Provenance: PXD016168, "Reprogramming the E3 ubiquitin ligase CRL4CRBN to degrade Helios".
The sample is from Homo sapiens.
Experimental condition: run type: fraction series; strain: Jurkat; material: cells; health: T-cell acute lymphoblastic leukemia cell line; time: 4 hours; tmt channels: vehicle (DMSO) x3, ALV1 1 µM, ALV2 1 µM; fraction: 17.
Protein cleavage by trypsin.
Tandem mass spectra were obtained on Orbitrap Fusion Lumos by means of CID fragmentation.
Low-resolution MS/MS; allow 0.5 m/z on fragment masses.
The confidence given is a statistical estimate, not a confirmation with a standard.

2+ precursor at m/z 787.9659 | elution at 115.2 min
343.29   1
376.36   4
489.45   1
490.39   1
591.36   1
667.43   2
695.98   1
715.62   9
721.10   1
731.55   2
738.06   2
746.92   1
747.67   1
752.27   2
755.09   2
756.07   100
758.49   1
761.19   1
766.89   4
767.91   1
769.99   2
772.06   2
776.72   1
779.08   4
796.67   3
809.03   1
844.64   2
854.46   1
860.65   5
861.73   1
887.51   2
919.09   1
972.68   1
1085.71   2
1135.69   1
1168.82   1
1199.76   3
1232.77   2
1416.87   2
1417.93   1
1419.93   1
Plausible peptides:
* [TMT6plex]-LM[Oxidation]LQEPLEK[TMT6plex] | 0.99
Mods: a TMT 6/10/11-plex tag on the N-terminus, oxidation on M2 and a TMT 6/10/11-plex tag on K9 | Molecular formula: C65[13C]8H125N13[15N]2O20S | Share of listed intensity explained: 17% | Backbone bonds with an ion: 4 of 8 | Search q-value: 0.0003 | Residues whose order the peaks leave open: L1-M2, L3-Q4, P6-E8
Annotated peaks: 376.36: y1+, 715.62: y4+, 731.55: b4+, 779.08: precursor-H2O++, 844.64: y5+, 860.65: b5+, 861.73: b5+ iso1, 1085.71: y7+, 1199.76: b8+